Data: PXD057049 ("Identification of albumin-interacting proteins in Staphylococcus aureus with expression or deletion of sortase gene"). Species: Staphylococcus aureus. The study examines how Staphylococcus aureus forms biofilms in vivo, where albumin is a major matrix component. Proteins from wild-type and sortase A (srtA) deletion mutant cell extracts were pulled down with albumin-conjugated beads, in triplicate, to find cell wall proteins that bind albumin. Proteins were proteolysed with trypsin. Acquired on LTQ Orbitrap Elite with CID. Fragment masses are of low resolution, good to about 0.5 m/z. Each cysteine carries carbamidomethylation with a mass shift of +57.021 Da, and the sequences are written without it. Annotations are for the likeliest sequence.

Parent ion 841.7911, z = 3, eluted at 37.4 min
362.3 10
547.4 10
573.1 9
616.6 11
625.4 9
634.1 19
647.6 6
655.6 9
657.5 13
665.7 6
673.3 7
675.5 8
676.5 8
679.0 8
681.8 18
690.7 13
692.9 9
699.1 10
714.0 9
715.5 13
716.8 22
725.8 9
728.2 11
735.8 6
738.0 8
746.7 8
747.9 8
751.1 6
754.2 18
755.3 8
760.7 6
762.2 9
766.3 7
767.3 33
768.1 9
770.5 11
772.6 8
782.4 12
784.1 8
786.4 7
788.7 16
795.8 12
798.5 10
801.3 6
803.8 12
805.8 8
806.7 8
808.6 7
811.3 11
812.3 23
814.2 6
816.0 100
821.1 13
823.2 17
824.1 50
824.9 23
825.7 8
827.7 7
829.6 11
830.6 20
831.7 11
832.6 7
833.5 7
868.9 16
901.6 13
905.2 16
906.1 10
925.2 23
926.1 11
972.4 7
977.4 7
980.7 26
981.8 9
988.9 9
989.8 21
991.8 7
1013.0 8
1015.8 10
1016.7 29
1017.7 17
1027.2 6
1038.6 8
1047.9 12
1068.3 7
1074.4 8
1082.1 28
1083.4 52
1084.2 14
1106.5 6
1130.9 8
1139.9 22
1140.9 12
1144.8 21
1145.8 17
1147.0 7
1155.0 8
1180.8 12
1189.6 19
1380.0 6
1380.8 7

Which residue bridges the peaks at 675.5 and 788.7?
They sit 113.2 apart, and that matches leucine or isoleucine (L/I) (residue mass 113.1).

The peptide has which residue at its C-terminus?
K (lysine).

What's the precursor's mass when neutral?
It is 2522.351 Da, since (m/z − 1.00728) × 3 gives that value.

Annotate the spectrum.
362.3 (b(3)), 547.4 (b(5)), 573.1 (y(11) 2+), 634.1 (b(11) 2+), 657.5 (b(6)-H2O), 675.5 (b(6)), 690.7 (b(12) 2+), 715.5 (y(7)), 767.3 (y(21) 3+), 770.5 (b(7)-H2O), 788.7 (b(7)), 812.3 (b(14) 2+), 816.0 (y(15)-H2O 2+), 830.6 (y(8)), 831.7 (y(8) M+1), 868.9 (y(16) 2+), 901.6 (y(9)), 905.2 (b(16) 2+), 925.2 (y(17) 2+), 1016.7 (y(10)), 1017.7 (y(10) M+1), 1038.6 (b(9)), 1047.9 (b(19) 2+), 1082.1 (y(20) 2+), 1083.4 (b(20) 2+), 1139.9 (b(21) 2+), 1144.8 (y(11)), 1145.8 (y(11) M+1), 1189.6 (b(22) 2+), 1380.0 (b(12)), 1380.8 (b(12) M+1)

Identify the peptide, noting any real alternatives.
[-17.0265]-QLHGKQLSYNNIKDADATLALVK (confidence 0.99)

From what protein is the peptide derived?
Bifunctional purine biosynthesis protein PurH (purH, P67543), residues 222 to 244.

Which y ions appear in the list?
y7, y8, y9, y10, y11, y16, y17, y20 and y21.

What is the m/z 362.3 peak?
m/z 362.3 is identified as b(3), representing the first 3 residues (QLH), charge 1+.

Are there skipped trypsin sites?
Yes, 2; the enzyme did not cut after K5 and K13.